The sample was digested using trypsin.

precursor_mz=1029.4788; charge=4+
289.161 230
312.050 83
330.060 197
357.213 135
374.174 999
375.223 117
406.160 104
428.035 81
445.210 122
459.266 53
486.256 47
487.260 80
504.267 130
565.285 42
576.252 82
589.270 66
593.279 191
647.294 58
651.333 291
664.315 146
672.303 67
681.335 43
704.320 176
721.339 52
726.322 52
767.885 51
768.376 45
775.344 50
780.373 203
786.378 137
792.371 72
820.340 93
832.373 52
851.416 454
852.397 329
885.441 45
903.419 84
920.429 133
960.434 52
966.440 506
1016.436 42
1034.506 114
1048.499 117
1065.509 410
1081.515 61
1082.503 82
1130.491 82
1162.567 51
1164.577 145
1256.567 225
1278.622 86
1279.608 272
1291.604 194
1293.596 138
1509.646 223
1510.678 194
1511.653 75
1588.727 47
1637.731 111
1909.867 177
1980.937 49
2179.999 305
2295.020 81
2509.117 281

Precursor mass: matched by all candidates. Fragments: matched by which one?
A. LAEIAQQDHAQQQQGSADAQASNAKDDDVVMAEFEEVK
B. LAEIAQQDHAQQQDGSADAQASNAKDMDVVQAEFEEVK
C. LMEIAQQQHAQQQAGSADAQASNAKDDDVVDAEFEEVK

C
Per candidate, the matched b and y ions number 7 for A, 5 for B and 16 for C.

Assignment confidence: probable, 85%
Alternative assignments: LMEIAQQQHAQQQAGSAEASANNAKDDDVVDAEFEEVK (outside chance, 10%)
Explained peaks (first sequence):
y3-H2O+	357.213
b3+	374.174
y3+	375.223
int EFE	406.160
int MEIA	445.210
a4+	459.266
y4-H2O+	486.256
b4+	487.260
y4+	504.267
y5+	651.333
y6+	780.373
y7+	851.416
y8+	966.440
y9+	1065.509
y10+	1164.577
b11+	1278.622
y11+	1279.608
y13+	1509.646
y17+	1909.867
y20+	2179.999
y21+	2295.020